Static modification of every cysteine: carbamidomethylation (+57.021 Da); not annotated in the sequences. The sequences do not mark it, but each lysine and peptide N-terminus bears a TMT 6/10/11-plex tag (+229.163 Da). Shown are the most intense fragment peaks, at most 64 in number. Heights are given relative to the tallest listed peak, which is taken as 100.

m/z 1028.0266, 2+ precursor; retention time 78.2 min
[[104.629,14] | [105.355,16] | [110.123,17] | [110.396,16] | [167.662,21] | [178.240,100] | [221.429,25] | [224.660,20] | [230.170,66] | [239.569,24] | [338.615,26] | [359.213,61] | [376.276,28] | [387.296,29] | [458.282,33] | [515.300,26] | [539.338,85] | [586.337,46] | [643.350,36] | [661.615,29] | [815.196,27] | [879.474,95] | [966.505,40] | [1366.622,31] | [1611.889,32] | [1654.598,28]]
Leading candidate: EVGATECISPQDYK (almost certain, 99%)
Precursor error: -0.5 ppm
Matched intensity: 49%
Bonds covered: 8 of 13
Protein: alcohol dehydrogenase (ADH1C, A0ABI7ZWV5)
Species: Felis catus
Neutral mass: 2054.039 Da
Stretches of unproven order: T5-I8, P10-D12
Marked peaks:
230.170,tag ion
359.213,b1
376.276,y1
458.282,b2
515.300,b3
539.338,y2
586.337,b4
879.474,y5
966.505,y6

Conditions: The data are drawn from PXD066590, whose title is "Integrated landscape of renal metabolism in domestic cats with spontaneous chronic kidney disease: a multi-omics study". Organism(s): Felis catus. Sample conditions: material: kidney cortex. The protease here was trypsin. Instrument: Orbitrap Fusion Lumos.